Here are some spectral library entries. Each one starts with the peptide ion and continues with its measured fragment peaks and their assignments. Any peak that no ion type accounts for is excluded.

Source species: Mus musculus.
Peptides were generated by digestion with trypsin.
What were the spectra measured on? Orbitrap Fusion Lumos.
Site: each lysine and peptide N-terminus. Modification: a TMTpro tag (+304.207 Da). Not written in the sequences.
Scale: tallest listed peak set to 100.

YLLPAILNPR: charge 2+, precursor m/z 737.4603
1006.642 31.9% (y9)
975.622 10.2% (b6)
893.557 32.2% (y8)
862.537 32.9% (b5)
780.473 100.0% (y7)
763.448 11.9% (y7-NH3)
694.446 89.9% (b3)
581.362 68.5% (b2)
509.309 9.1% (internal PAILN)
468.278 58.3% (b1)
440.284 26.0% (a1)
395.266 11.1% (internal LLPA)
369.188 23.9% (y3-NH3)
305.214 22.1% (intact tag)
282.181 22.9% (internal LPA)
272.172 36.3% (y2)
255.145 44.5% (y2-NH3)
175.119 14.7% (y1)
169.097 8.9% (internal PA)
Probability: 0.99

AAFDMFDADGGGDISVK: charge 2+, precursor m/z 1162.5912
1574.674 38.7% (b13)
1459.652 12.8% (b12)
1337.679 10.8% (y11)
1288.583 39.1% (b9)
1222.660 18.2% (y10)
1173.562 7.9% (b8)
1151.620 10.6% (y9)
1102.518 51.2% (b7)
1036.596 36.5% (y8)
987.492 14.9% (b6)
959.497 8.5% (a6)
922.557 10.2% (y6)
840.424 26.8% (b5)
750.504 33.5% (y4)
709.384 100.0% (b4)
637.420 52.7% (y3)
594.357 26.6% (b3)
566.365 9.1% (a3)
550.388 25.4% (y2)
451.319 99.9% (y1)
447.288 49.4% (b2)
419.292 8.9% (a2)
376.251 54.4% (b1)
348.256 17.6% (a1)
305.214 33.2% (intact tag)
Probability: 0.99

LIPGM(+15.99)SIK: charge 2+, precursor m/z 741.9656
1065.630 7.0% (y7)
1001.630 11.6% (y7-CH4SO)
952.545 35.6% (y6)
888.547 93.3% (y6-CH4SO)
791.494 5.6% (y5-CH4SO)
651.435 11.9% (y3)
564.404 10.3% (y2)
531.382 80.9% (b2)
503.388 13.6% (a2)
451.319 41.1% (y1)
418.298 100.0% (b1)
390.303 19.0% (a1)
305.214 20.3% (intact tag)
Probability: 0.99